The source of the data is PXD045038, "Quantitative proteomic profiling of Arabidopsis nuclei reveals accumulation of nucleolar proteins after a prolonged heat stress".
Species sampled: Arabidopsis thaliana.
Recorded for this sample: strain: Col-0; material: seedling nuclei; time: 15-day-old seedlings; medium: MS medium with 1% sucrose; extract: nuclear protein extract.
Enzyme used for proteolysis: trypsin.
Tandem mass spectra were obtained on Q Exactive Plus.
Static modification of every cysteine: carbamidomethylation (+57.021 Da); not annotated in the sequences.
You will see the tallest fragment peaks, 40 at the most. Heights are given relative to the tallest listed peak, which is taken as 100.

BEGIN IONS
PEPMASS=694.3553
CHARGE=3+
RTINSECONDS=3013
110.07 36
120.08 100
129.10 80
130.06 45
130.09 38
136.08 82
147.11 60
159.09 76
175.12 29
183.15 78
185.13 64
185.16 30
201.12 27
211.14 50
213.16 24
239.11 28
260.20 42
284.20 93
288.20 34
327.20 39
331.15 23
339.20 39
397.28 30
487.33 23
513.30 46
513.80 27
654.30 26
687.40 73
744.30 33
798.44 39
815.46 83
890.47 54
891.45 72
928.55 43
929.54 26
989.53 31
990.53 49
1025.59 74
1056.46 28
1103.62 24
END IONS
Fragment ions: {"147.11": "y1", "260.20": "y2", "487.33": "y4", "687.40": "y6", "815.46": "y7", "928.55": "y8", "1025.59": "y9", "513.30": "y9++", "654.30": "b6", "1056.46": "b9", "129.10": "y1-H2O", "130.09": "y1-NH3", "798.44": "y7-NH3", "331.15": "b3-H2O", "183.15": "int. PL-CO", "211.14": "int. PL", "239.11": "int. HT", "339.20": "int. PLQ", "110.07": "immonium H", "120.08": "immonium F", "159.09": "immonium W"}
ID: NPHTGFWDTPLQAENILK (highly likely)
Mods: none; Formula: C95H141N25O28; Calculated monoisotopic mass: 2080.0378 Da; Error: +3.0 ppm; Matched intensity: 57%; Neutral mass: 2080.044 Da